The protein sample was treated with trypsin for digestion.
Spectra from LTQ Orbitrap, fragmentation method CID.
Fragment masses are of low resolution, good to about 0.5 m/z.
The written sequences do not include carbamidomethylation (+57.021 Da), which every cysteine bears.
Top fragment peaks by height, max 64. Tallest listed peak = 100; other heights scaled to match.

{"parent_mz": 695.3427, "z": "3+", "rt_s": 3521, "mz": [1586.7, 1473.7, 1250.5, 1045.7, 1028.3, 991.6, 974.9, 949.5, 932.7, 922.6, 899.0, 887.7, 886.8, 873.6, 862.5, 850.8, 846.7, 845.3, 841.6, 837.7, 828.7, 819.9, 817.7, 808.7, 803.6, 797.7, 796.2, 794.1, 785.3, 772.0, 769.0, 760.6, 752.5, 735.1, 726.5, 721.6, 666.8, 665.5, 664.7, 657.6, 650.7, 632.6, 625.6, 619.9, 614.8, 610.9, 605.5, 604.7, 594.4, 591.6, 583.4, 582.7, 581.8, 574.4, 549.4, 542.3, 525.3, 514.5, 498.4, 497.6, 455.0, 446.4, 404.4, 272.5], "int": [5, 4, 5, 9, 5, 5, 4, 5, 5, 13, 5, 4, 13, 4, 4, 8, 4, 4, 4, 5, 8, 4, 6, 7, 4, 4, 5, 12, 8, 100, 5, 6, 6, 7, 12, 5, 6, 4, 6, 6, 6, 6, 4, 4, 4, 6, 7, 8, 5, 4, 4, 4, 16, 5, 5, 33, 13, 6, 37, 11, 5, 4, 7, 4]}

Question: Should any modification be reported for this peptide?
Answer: Nope.

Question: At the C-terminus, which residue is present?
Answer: Arginine, R.

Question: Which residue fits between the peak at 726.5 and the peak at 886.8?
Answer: A difference of 160.3 is observed; it matches cysteine (C) with carbamidomethylation, residue mass 160.0.

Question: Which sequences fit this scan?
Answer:
- AGWNIPIGLLYCDLPEPR 0.99

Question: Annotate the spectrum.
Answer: y(4) 498.4, b(5)-NH3 or y(8)²⁺ 525.3, b(5) 542.3, y(9)²⁺ 581.8, y(5)-NH3 594.4, y(6) 726.5, b(7) 752.5, y(13)²⁺ 772.0, b(14)²⁺ 794.1, y(14)²⁺ 828.7, y(7) 886.8, y(7) isotope 887.7, b(9) 922.6, b(13) 1473.7

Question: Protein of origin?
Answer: Serotransferrin (TF, P02787), residues 145 to 162.

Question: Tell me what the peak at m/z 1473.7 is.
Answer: m/z 1473.7 is due to b(13), that is, the first 13 residues (AGWNIPIGLLYCD), charge 1+.

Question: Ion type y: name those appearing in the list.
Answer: y4, y6, y7, y9, y13 and y14.